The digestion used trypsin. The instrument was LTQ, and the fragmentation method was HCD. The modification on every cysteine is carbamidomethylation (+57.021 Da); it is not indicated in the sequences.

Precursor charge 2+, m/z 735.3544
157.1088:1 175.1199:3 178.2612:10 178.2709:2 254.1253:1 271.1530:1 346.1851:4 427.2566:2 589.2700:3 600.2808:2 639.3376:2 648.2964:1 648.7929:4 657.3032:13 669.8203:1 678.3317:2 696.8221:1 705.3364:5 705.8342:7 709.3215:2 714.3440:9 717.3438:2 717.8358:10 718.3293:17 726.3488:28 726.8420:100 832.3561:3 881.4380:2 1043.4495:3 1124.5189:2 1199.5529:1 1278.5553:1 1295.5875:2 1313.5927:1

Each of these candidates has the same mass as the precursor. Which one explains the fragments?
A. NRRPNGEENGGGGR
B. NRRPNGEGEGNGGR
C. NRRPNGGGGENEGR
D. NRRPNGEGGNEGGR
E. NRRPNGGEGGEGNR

Option E, NRRPNGGEGGEGNR. Matched b and y fragment ions: 12 for A, 12 for B, 10 for C, 12 for D and 14 for E.

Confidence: 0.99
Annotation: 157.1088 y1-H2O, 175.1199 y1, 254.1253 b2-NH3, 271.1530 b2, 346.1851 y3, 427.2566 b3, 589.2700 y6, 600.2808 y12 2+, 648.2964 b13 2+, 669.8203 y13-NH3 2+, 678.3317 y13 2+, 726.3488 p-H2O 2+, 726.8420 p-NH3 2+, 832.3561 y9, 881.4380 b8, 1043.4495 y11, 1124.5189 b11, 1199.5529 y12, 1278.5553 b13-NH3, 1295.5875 b13